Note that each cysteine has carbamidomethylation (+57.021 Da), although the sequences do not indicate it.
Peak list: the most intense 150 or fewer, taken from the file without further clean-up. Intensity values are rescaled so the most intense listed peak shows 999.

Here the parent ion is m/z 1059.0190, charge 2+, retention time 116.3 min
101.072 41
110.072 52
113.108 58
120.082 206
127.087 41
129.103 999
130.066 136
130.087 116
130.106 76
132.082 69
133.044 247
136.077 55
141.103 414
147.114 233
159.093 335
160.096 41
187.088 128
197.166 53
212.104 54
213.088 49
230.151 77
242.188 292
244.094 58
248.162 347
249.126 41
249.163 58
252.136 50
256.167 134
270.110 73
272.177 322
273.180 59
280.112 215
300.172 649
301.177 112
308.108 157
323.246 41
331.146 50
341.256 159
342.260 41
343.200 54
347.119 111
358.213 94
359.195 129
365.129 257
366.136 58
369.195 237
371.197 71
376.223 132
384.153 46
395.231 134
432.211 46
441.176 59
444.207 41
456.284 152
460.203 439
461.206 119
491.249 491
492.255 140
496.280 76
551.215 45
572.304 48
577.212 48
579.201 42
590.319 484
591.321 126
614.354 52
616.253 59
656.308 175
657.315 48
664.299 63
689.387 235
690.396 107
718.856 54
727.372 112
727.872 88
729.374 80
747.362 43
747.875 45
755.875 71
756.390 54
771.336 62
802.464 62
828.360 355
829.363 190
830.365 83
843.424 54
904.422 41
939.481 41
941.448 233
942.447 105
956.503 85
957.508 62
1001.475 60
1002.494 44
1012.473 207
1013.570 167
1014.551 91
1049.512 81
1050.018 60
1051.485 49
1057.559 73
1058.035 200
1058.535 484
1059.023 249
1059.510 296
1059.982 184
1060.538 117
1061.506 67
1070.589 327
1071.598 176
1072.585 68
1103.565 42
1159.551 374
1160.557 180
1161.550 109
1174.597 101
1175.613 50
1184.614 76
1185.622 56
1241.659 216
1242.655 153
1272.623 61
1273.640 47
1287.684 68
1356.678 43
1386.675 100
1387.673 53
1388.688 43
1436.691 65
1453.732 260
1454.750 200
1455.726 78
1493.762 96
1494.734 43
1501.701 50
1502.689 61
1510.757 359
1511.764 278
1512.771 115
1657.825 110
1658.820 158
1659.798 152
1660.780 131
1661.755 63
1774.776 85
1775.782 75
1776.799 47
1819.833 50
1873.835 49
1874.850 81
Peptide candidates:
1. IWCFGPDGNGPNLVVDQTK (0.99)
Error: +8.8 ppm | Backbone bonds with an ion: 15 of 18 | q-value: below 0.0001 | Protein: Elongation factor 2 (EFT2, Q5A0M4) | Organism: Candida albicans | Order not fixed by the main ion series: I1-W2, G8-N9, P11-N12
Peak identities: Imm-Q at 101.072, Imm-F at 120.082, y1-H2O at 129.103, y1-NH3 at 130.087, y1-H2O isotope at 130.106, Imm-C(cam) at 133.044, y1 at 147.114, Imm-W at 159.093, Imm-W isotope at 160.096, int PN at 212.104, int PD at 213.088, y2-H2O at 230.151, int DQ at 244.094, y2 at 248.162, y2 isotope at 249.163, int GPD at 270.110, a2 at 272.177, a2 isotope at 273.180, int CF-CO at 280.112, b2 at 300.172, b2 isotope at 301.177, int CF at 308.108, int WC at 347.119, y3-H2O at 358.213, y3-NH3 at 359.195, int CFG at 365.129, int CFG isotope at 366.136, y3 at 376.223, int PDGN at 384.153, a3 at 432.211, int PDGNG at 441.176, b3 at 460.203, b3 isotope at 461.206, y4 at 491.249, y4 isotope at 492.255, y5-H2O at 572.304, y5 at 590.319, y5 isotope at 591.321, b5 at 664.299, y6 at 689.387, y6 isotope at 690.396, y14-NH3++ at 718.856, y14++ at 727.372, y14++ isotope at 727.872, y15-NH3++ at 747.362, y15++ at 755.875, y7 at 802.464, y9 at 1013.570, precursor++ at 1059.023, y10 at 1070.589, y10 isotope at 1071.598, y12 at 1241.659, y12 isotope at 1242.655, y13 at 1356.678, y14 at 1453.732, y15 at 1510.757, y15 isotope at 1511.764, y15 2nd isotope at 1512.771, y16 at 1657.825, y16 isotope at 1658.820
Likely also present: LKVDGTDNIFALGDCTFTK, charge 2, m/z 1058.02; its peaks: b2 at 242.188, b3 at 341.256, y3 at 395.231, b4 at 456.284, y4 at 496.280, b6 at 614.354, y5 at 656.308, y6 at 771.336, y7 at 828.360, b8 at 843.424, y8 at 941.448, y10 at 1159.551, y12 at 1386.675, y13 at 1501.701

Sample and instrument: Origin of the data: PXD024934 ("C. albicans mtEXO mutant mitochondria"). Species: Candida albicans. Recorded for this sample: material: isolated mitochondria; extract: FASP trypsin digest. Proteins were digested with trypsin. The spectra come from LTQ Orbitrap Elite, and fragmentation was by HCD.